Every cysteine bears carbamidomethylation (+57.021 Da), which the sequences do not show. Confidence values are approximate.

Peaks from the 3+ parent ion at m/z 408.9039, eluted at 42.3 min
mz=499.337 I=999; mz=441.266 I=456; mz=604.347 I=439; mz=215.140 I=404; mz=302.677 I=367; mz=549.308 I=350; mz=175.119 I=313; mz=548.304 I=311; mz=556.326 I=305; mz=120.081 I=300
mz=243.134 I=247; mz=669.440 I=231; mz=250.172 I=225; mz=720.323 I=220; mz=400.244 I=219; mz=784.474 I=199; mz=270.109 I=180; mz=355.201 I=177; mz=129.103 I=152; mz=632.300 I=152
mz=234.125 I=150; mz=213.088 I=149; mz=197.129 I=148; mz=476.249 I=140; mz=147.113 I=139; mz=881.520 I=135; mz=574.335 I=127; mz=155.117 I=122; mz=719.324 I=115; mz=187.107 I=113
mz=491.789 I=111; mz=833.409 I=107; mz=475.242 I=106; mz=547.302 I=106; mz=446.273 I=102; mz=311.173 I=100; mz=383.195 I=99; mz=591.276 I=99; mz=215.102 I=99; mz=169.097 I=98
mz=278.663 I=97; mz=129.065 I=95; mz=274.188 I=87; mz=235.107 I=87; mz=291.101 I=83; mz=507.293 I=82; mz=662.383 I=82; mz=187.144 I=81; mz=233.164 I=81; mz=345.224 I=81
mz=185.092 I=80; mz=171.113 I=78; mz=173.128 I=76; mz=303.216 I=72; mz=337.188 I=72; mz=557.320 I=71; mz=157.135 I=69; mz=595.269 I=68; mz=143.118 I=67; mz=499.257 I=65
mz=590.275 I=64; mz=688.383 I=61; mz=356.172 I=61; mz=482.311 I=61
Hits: {"IETPDGIPVKR": "99%"}
Calculated monoisotopic mass: 1223.6874 Da
Error: +2.0 ppm
Explained intensity: 37%
Bond coverage: 7 of 10
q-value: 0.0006
Neutral mass: 1223.690 Da
Explained peaks: {"175.119": "y1", "303.216": "y2", "499.337": "y4", "250.172": "y4++", "669.440": "y6", "784.474": "y7", "881.520": "y8", "441.266": "y8++", "491.789": "y9++", "243.134": "b2", "482.311": "y4-NH3", "547.302": "y10-H2O++", "595.269": "b6-H2O", "215.140": "a2", "270.109": "int(PDG)", "383.195": "int(PDGI)"}

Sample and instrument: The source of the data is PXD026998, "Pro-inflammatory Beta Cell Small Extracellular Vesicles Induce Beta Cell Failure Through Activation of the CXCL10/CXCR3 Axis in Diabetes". Source species: Mus musculus. Enzyme: trypsin. Acquired on Orbitrap Fusion Lumos with HCD.